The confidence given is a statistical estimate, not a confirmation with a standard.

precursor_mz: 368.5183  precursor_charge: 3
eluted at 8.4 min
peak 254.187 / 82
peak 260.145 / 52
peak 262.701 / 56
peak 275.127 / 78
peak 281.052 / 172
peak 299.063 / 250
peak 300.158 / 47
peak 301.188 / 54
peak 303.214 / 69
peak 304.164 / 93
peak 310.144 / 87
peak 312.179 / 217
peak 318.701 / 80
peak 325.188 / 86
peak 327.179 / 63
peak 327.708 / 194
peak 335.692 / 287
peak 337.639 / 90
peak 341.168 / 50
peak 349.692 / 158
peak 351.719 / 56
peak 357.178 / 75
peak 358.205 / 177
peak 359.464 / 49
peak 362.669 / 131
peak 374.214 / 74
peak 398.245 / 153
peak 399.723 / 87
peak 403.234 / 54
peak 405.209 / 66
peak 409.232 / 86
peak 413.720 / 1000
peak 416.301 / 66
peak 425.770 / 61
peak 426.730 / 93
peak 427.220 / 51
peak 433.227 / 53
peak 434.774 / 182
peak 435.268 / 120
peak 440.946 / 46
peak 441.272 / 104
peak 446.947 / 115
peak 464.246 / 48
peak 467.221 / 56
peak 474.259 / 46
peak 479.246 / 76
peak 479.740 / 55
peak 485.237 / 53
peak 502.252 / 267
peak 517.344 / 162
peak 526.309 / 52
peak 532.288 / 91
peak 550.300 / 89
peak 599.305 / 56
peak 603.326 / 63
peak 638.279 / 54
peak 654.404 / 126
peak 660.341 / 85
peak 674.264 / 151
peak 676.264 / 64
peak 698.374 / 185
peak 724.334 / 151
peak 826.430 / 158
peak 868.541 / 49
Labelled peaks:
b4	502.252
b5 +P	599.305
b5++	300.158
b6 +V	698.374
b6++	349.692
b7 +Q	826.430
b7++	413.720
b8++ +M	479.246
b7-NH3++	405.209
a4	474.259
int PVQ	325.188
Best candidate: LNHHPVQMQ (probable, 90%)
Modified residues: none | Formula: C47H74N16O13S | Calculated monoisotopic mass: 1102.5342 Da | Intensity explained: 29% | Bond coverage: 5 of 8 | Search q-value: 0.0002 | Organism: Myxococcus xanthus | Termini: one end was not made by the enzyme | Order not fixed by the main ion series: L1-H4

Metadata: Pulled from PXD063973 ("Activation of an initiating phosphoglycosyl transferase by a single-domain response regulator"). The material is from Myxococcus xanthus DK 1622. Sample conditions: strain: DK1622 background; material: cells. Cleaved with trypsin. Mass spectrometer Orbitrap Exploris 480, fragmentation HCD.